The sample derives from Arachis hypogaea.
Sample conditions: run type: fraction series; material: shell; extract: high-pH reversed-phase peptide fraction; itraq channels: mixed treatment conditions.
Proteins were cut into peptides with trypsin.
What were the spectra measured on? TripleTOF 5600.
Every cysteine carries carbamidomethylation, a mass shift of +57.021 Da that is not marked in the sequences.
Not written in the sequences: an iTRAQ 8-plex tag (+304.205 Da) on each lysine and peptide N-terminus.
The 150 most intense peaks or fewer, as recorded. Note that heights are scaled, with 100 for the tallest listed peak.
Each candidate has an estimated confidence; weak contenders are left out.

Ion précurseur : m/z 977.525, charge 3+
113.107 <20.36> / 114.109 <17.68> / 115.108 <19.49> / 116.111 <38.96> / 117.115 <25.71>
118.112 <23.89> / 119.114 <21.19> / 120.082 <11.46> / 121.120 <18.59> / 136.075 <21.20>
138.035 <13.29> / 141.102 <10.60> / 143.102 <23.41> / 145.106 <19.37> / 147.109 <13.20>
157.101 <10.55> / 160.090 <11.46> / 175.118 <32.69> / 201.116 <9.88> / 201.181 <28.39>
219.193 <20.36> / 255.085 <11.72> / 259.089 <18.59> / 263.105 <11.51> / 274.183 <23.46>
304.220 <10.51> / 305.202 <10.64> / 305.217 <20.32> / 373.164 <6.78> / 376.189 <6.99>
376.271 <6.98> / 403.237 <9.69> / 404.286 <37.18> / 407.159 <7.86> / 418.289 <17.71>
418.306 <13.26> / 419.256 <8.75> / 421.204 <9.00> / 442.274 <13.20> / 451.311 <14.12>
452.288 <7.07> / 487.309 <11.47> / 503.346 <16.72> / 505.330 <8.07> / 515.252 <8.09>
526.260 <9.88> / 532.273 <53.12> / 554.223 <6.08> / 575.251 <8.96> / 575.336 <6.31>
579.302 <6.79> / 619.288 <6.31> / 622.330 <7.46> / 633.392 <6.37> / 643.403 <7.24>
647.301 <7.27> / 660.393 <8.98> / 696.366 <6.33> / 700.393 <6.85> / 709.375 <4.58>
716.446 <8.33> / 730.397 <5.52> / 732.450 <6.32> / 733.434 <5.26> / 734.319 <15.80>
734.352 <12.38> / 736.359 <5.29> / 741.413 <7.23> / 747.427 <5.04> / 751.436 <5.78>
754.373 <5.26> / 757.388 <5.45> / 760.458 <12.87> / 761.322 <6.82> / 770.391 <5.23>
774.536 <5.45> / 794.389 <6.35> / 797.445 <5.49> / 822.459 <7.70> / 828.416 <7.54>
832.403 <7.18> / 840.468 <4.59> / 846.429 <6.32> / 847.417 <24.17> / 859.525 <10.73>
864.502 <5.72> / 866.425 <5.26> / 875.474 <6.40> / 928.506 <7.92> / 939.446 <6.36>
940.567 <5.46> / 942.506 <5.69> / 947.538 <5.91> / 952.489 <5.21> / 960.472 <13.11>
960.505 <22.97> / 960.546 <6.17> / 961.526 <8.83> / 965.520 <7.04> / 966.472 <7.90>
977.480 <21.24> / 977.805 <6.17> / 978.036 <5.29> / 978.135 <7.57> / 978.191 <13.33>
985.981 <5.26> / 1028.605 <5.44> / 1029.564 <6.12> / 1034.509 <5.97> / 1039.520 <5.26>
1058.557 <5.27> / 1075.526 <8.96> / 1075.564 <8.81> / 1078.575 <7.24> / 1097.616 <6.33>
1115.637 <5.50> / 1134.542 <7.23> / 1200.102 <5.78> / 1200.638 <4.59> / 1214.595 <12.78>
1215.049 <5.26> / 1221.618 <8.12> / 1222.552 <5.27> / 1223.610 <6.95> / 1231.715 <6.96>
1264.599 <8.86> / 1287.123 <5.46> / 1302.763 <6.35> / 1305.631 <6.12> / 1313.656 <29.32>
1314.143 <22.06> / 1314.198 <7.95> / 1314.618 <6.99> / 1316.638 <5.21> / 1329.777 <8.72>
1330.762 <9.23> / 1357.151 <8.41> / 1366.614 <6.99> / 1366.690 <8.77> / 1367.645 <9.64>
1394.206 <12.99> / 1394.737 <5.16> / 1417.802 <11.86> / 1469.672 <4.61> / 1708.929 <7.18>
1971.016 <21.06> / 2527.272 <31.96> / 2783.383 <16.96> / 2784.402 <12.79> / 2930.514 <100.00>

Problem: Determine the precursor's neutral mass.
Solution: M = (m/z − 1.00728) × 3 = 2929.553 Da.

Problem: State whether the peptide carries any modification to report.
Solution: No, none to report.

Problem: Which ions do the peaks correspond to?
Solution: 2930.514: precursor, 532.273: y4, 116.111: tag reporter, 404.286: b1, 175.118: y1, 2527.272: y23, 117.115: tag reporter, 847.417: y7, 118.112: tag reporter, 274.183: y2, 960.505: y8, 119.114: tag reporter, 1971.016: b16, 113.107: tag reporter, 115.108: tag reporter, 121.120: tag reporter, 114.109: tag reporter, 503.346: b2, 734.319: y6, 1214.595: y22^2, 1417.802: b11, 403.237: y3, 1330.762: b10, 1075.526: y9, 515.252: y4-NH3, 928.506: b15^2, 407.159: int GSFD, 647.301: y5, 643.403: b4-H2O, 1708.929: b14, 376.189: int FDI, 1231.715: b9, 700.393: b11-H2O^2, 1302.763: a10, 1200.102: b20^2, 942.506: y8-H2O, 1028.605: b7-NH3

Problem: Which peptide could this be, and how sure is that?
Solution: VVSALRDEGVSFGSFDILSDEEVR
How sure: 0.99
Alternative assignments: n/a